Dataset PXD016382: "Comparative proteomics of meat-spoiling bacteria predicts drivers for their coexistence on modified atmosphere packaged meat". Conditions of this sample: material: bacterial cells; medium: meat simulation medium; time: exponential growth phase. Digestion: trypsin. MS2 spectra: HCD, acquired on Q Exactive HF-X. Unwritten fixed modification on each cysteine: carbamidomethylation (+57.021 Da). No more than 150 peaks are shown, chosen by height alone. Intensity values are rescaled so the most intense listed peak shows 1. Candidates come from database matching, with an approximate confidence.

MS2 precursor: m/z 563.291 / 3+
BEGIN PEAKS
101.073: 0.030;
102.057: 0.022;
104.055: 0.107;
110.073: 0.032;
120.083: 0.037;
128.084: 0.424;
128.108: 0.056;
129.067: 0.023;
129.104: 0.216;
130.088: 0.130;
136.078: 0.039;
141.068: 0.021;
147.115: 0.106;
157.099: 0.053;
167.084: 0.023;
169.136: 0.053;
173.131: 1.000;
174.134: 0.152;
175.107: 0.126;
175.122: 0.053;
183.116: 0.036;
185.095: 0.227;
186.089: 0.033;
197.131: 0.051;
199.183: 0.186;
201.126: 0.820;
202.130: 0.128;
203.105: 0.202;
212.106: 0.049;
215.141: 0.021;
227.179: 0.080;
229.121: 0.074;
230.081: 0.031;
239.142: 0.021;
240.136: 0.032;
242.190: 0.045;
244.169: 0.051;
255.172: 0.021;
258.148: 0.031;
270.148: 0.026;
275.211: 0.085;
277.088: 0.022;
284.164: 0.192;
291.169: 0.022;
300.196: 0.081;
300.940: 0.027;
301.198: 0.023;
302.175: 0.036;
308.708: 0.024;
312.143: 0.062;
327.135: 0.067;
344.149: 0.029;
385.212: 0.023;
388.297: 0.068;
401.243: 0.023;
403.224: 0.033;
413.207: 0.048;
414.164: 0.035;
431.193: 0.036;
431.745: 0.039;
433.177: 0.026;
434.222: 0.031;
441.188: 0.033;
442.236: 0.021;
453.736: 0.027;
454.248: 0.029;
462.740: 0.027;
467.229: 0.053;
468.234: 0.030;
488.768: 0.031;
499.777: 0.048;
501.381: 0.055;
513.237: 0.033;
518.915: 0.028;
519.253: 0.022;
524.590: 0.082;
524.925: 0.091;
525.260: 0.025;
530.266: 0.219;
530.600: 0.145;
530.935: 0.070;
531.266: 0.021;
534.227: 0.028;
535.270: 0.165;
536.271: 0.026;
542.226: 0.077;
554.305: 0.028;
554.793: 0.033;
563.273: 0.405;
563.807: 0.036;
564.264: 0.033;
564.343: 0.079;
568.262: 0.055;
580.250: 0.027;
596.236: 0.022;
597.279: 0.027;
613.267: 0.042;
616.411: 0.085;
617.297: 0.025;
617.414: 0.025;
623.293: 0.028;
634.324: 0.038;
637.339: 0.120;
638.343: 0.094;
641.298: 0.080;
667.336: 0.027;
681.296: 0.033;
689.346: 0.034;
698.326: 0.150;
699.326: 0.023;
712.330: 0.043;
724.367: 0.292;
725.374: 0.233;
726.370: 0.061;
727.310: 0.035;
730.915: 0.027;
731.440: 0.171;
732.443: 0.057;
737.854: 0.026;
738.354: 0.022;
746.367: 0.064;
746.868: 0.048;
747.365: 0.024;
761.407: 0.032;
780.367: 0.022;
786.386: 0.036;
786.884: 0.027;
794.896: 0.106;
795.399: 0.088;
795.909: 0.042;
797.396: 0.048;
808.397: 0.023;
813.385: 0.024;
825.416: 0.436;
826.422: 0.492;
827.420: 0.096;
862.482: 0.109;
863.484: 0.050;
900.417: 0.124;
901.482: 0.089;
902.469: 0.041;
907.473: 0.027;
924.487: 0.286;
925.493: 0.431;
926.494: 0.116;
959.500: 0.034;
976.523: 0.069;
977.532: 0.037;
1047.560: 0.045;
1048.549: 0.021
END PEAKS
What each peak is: Imm-Q at 101.073, Imm-M at 104.055, y1-H2O at 129.104, y1-NH3 at 130.088, y1 at 147.115, a2 at 169.136, b2 at 197.131, y2 at 275.211, y5-NH3 2+ at 300.196, y5 2+ at 308.708, y3 at 388.297, y7 2+ at 431.745, y8 2+ at 488.768, y4 at 501.381, b5 at 513.237, y14 3+ at 530.266, y14 3+ 13C at 530.600, y14 3+ 13C2 at 530.935, y14 3+ 13C3 at 531.266, y5 at 616.411, y5 13C at 617.414, b6-H2O at 623.293, b6 at 641.298, y12 2+ at 689.346, b7 at 712.330, y6 at 731.440, y6 13C at 732.443, y13-NH3 2+ at 737.854, y13-NH3 2+ 13C at 738.354, y13 2+ at 746.367, y13 2+ 13C at 746.868, y13 2+ 13C2 at 747.365, y14-NH3 2+ at 786.386, y14-NH3 2+ 13C at 786.884, y14 2+ at 794.896, y14 2+ 13C at 795.399, y7 at 862.482, y7 13C at 863.484, y8-NH3 at 959.500, y8 at 976.523, y8 13C at 977.532, y9 at 1047.560
Match: VPNDSQANMDDILKK - 99%
Chemical formula: C70H118N20O26S | Bond coverage: 13 of 14 | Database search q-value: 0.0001
Probable co-eluting peptide: SIVTSGIYER/2 at m/z 562.81, with y1 at 175.122, b2 at 201.126, b4 at 401.243, y3 at 467.229, y5 at 637.339, y6 at 724.367, y7 at 825.416, y8 at 924.487